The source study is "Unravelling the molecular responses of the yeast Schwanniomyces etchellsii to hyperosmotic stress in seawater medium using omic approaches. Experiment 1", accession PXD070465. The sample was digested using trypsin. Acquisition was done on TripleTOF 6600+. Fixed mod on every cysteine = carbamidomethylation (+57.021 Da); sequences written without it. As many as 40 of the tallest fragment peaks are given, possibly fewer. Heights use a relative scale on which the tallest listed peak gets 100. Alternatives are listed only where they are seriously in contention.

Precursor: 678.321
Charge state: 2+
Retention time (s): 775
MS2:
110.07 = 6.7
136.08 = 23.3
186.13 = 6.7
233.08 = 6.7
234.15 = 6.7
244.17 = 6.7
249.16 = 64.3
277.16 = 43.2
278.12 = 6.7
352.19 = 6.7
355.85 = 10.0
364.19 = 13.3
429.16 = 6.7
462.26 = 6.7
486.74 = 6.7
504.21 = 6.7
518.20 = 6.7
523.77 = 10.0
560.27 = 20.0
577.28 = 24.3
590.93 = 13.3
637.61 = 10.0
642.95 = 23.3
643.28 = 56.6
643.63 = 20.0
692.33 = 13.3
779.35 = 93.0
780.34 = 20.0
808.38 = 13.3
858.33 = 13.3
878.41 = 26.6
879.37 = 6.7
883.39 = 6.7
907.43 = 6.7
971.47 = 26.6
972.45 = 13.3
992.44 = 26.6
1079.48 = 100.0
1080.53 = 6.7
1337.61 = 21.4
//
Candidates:
* YLSNVSDDDISK (almost certain)
Mods: none; Elemental formula: C57H90N14O24; Share of listed intensity explained: 56%; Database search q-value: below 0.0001
Peak annotations:
1079.48: y10
779.35: b7
249.16: a2
277.16: b2
878.41: y8
992.44: y9
577.28: y5
136.08: Y immonium
560.27: b5-NH3
364.19: b3
234.15: y2
462.26: y4